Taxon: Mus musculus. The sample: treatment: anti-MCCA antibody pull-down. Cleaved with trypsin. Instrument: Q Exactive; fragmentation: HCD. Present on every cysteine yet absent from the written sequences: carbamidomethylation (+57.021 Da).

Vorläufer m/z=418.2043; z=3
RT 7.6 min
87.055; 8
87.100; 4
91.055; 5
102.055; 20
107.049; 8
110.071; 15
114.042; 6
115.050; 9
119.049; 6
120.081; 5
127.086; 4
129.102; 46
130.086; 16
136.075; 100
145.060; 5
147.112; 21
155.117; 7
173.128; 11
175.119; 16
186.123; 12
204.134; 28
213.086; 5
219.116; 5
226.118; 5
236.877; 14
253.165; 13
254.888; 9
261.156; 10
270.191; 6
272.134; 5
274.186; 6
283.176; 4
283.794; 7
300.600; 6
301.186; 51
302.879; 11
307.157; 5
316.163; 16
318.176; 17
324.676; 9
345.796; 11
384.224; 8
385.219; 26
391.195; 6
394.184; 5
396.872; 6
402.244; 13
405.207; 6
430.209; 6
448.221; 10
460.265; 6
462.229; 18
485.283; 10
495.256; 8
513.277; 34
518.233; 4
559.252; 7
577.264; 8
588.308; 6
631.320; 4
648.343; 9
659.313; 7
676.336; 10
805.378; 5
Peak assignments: 102.055 (imm E), 127.086 (b2-NH3²⁺), 129.102 (y1-H2O), 130.086 (y1-NH3), 136.075 (imm Y), 147.112 (y1), 186.123 (y2-H2O), 204.134 (y2), 253.165 (b2-NH3), 270.191 (b2), 272.134 (int(RD)), 283.176 (y3-H2O), 301.186 (y3), 384.224 (y4-CH4SO), 385.219 (b3), 396.872 (parent-CH4SO³⁺), 430.209 (y4-H2O), 448.221 (y4), 485.283 (a4), 513.277 (b4), 559.252 (y5-H2O), 577.264 (y5), 648.343 (a5), 659.313 (b5-NH3), 676.336 (b5), 805.378 (b6)
Sequence: IRDQYEM(+15.99)PGK
Conf.: 99%
Modifications: oxidation on M7
Formula: C53H85N15O18S
Error: -0.6 ppm
Source protein: Titin (Ttn, A2ASS6)
Location: 33794-33803
Taxon: Mus musculus
Stretches of unproven order: I1-R2